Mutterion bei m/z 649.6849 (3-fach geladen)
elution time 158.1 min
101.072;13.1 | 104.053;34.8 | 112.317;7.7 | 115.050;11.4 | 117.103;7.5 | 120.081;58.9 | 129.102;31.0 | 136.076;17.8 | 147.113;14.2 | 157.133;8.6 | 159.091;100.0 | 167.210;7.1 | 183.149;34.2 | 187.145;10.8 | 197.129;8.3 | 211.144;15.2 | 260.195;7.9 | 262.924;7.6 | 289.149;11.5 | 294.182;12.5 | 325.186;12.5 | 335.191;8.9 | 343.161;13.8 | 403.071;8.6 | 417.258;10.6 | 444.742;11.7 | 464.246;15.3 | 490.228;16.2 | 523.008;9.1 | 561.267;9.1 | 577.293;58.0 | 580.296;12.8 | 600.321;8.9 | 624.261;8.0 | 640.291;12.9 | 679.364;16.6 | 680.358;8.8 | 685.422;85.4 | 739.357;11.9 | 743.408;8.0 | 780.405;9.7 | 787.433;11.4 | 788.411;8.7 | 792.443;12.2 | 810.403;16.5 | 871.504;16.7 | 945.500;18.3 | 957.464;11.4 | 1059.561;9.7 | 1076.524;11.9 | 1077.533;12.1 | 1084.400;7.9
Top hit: RFIC(cam)PLTGMWPINTLK
Certainty: 99%
PTMs: carbamidomethylation on C4; Calculated mass: 1946.0270 Da; Share of listed intensity explained: 64%; Bond coverage: 9 of 15; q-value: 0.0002; Measured neutral mass: 1946.033 Da
Interpreted peaks: 147.113 -> y1, 260.195 -> y2, 685.422 -> y6, 871.504 -> y7, 1059.561 -> y9, 417.258 -> b3, 577.293 -> b4, 289.149 -> b4^2, 787.433 -> b6, 444.742 -> b7^2, 945.500 -> b8, 1076.524 -> b9, 129.102 -> y1-H2O, 464.246 -> b8-H2O^2, 183.149 -> internal PL-CO, 211.144 -> internal PL, 325.186 -> internal PIN, 104.053 -> imm. M, 120.081 -> imm. F, 159.091 -> imm. W, 1077.533 -> b9+i

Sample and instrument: The sample derives from Macaca mulatta. Proteins were subjected to digestion with trypsin. The spectra come from Q Exactive, and fragmentation was by HCD.